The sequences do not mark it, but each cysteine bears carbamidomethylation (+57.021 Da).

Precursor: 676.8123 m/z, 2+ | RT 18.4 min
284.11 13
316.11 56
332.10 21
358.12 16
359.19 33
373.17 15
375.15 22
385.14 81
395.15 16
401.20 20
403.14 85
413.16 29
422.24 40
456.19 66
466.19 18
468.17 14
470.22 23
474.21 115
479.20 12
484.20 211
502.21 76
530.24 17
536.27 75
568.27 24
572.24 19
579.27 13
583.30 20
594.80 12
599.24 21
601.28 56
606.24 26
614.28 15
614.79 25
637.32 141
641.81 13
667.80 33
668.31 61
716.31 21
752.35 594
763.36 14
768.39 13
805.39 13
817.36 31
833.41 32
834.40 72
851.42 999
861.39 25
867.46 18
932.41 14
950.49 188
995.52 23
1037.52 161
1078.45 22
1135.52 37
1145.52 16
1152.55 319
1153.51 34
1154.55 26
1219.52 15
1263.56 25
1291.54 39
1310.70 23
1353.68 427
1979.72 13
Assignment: AEDSVVDTNFQK - secure, 99%
Modifications: none; Precursor mass error: -11.5 ppm; Explained intensity: 76%; Protein match: Major facilitator superfamily (MFS) profile domain-containing protein (PDIGIT_LOCUS11142, A0A9W4UL78); Protein's organism: Periconia digitata; Precursor neutral mass: 1351.610 Da; Order not fixed by the main ion series: A1-E2, Q11-K12
Peak identities:
ion	m/z
y3	422.24
y4	536.27
y5	637.32
y6	752.35
y7	851.42
y8	950.49
y9	1037.52
y10	1152.55
b3	316.11
b4	403.14
b5	502.21
b6	601.28
b7	716.31
b8	817.36
b10	1078.45
y7-H2O	833.41
y7-NH3	834.40
y10-NH3	1135.52
y10-NH3²⁺	568.27
y11-H2O	1263.56
b4-H2O	385.14
b5-H2O	484.20
a4	375.15
a5	474.21
parent-H2O²⁺	667.80
parent-NH3²⁺	668.31
DSVV internal	401.20

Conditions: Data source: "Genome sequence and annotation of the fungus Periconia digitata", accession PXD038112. Organism: Periconia digitata. The sample: strain: Y3 (CNCM I-4278); material: mycelium. The sample was digested using trypsin. Instrument: timsTOF Pro.